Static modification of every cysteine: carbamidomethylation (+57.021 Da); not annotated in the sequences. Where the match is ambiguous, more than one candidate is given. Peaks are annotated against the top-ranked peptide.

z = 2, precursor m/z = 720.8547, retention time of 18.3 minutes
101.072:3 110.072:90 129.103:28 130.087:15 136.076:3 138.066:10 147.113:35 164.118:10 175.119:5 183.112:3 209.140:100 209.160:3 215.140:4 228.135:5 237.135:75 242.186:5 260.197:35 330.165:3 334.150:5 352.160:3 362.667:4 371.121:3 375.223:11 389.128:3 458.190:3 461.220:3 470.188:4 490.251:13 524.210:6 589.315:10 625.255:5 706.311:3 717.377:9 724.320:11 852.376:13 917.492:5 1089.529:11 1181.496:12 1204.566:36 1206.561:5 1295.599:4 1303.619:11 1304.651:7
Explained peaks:
147.113 y1
260.197 y2
375.223 y3
490.251 y4
589.315 y5
717.377 y6
917.492 y8
1089.529 y10
1204.566 y11
1303.619 y12
237.135 b2
352.160 b3
524.210 b5
625.255 b6
724.320 b7
362.667 b7^2
852.376 b8
1181.496 b11
129.103 y1-18
130.087 y1-17
242.186 y2-18
334.150 b3-18
706.311 b7-18
209.140 a2
228.135 VQ internal
389.128 DGDT internal
458.190 QVDD internal
101.072 Imm-Q
110.072 Imm-H
Suggested sequence: HVDGDTVQVDDLK
How sure: 0.99
Competing matches: none in contention
PTMs: none
Elemental formula: C60H97N17O24
Calculated mass: 1439.6892 Da
Cleavages seen: 11 of 12
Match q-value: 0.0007
Observed mass: 1439.695 Da

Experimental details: Digest: trypsin. Mass spectrometer: Q Exactive. Fragmentation method: HCD.